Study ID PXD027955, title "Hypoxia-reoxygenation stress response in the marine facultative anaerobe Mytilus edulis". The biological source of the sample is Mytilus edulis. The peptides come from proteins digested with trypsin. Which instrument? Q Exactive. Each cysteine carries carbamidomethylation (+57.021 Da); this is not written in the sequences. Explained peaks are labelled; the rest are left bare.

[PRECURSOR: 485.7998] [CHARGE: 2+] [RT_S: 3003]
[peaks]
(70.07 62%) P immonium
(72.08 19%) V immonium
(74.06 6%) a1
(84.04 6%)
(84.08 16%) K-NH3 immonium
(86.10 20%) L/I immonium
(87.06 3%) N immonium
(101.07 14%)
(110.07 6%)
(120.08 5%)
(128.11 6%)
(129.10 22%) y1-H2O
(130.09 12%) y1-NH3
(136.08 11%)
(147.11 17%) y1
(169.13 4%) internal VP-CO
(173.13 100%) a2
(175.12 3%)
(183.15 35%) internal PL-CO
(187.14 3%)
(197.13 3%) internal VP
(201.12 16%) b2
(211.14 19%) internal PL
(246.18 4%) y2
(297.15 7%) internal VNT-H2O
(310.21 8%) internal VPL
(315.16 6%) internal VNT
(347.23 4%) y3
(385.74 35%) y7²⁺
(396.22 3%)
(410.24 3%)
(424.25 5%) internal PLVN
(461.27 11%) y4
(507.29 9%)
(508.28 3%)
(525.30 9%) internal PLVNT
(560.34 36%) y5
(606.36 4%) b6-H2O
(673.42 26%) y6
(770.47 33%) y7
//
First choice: TVPLVNTVK
Match probability: 0.99
Competing matches: -
Modifications: none
Monoisotopic mass: 969.5859 Da
Precursor mass error: -0.9 ppm
Protein: Uncharacterized protein (MEDL_16221, A0A8S3QWV2)
Residues: 105-113
Measured neutral mass: 969.585 Da